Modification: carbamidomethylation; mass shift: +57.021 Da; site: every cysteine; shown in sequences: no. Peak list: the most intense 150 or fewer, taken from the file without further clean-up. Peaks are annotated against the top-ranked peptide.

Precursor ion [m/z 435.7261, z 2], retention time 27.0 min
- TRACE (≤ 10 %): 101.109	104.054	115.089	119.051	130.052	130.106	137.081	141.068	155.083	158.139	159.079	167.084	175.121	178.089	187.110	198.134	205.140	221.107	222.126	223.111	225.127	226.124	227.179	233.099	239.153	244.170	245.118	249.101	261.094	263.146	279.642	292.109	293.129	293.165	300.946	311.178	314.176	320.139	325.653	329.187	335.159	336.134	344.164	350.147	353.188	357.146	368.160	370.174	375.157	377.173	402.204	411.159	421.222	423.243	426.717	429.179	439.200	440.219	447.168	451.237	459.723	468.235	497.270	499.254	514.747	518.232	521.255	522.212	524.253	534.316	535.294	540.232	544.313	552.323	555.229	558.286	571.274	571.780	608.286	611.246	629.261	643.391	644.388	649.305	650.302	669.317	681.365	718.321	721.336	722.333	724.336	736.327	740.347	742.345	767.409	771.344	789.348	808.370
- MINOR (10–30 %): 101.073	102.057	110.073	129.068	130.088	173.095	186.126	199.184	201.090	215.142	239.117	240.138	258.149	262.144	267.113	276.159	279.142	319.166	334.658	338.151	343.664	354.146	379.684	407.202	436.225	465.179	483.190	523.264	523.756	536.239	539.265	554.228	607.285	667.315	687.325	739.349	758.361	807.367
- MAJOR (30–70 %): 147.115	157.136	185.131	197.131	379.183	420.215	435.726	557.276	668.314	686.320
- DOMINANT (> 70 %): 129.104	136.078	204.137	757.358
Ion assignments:
129.10,y1-H2O
204.14,y2
147.12,y1
435.73,precursor²⁺
130.09,y1-NH3
102.06,a1
110.07,imm H
667.32,b6
554.23,b5
186.13,y2-H2O
201.09,b2
436.23,precursor²⁺ M+1
338.15,b3
258.15,y5-H2O²⁺
173.10,a2
649.31,b6-H2O
187.11,y2-NH3
426.72,precursor-H2O²⁺
130.11,y1-H2O M+1
555.23,b5 M+1
205.14,y2 M+1
101.11,imm K
320.14,b3-H2O
724.34,b7
Possible identities:
- EAHDTLGK (confidence 95%)
Calculated mass: 869.4243 Da | Matched intensity: 27% | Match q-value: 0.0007 | From protein: Replication restart protein PriA (priA, A0A2R8A0P2) | Location: 191-198 | Protein's organism: Carnobacterium divergens | Residues the ladder does not order: E1-A2, D4-T5
Probable second peptide in the scan: EIQKAEAEMEK (3+), giving y2 276.16, y3 407.20, y5 607.29, y6 736.33, y7 807.37

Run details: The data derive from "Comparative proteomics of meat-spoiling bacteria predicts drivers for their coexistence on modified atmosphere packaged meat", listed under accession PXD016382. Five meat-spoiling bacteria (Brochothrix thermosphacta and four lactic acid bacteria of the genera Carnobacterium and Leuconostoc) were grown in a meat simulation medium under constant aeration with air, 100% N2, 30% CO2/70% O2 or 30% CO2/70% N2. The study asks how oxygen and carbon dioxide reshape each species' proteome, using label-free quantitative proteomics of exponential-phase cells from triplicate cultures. Sample conditions: material: bacterial cells; medium: meat simulation medium; time: exponential growth phase. Proteolysis was carried out with trypsin. How were the spectra acquired? On Q Exactive HF-X, using HCD.